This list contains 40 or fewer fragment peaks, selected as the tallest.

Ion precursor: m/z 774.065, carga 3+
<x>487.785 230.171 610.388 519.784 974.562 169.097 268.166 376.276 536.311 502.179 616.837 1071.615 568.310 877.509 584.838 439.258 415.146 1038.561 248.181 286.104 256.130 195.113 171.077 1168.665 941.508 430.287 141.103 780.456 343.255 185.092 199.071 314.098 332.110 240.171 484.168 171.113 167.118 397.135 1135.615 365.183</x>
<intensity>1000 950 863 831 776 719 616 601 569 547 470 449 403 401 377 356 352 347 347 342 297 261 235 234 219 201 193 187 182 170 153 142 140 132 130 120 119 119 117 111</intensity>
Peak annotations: 376.276 y1 | 610.388 y3 | 941.508 y6 | 1038.561 y7 | 519.784 y7++ | 1135.615 y8 | 568.310 y8++ | 616.837 y9++ | 332.110 b3 | 780.456 y5-CH4SO | 877.509 y6-CH4SO | 974.562 y7-CH4SO | 487.785 y7-CH4SO++ | 1071.615 y8-CH4SO | 536.311 y8-CH4SO++ | 1168.665 y9-CH4SO | 584.838 y9-CH4SO++ | 199.071 b2-H2O | 314.098 b3-H2O | 415.146 b4-H2O | 502.179 b5-H2O | 256.130 internal SPA | 268.166 internal PAV | 230.171 cleaved tag
Proposed peptide: (+42.01)-SSDTSPAVVTTPPPPSM(+15.99)PHK(+229.16)
Est. probability: 0.90
Molecular formula: C98[13C]4H163N24[15N]O34S | Monoisotopic mass: 2319.1620 Da | Matched intensity: 75% | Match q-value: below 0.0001 | Species: Mus musculus

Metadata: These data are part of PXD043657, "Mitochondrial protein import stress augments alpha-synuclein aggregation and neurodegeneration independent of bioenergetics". Organism(s): Mus musculus. Cleaved with trypsin. Data acquired on Orbitrap Fusion Lumos.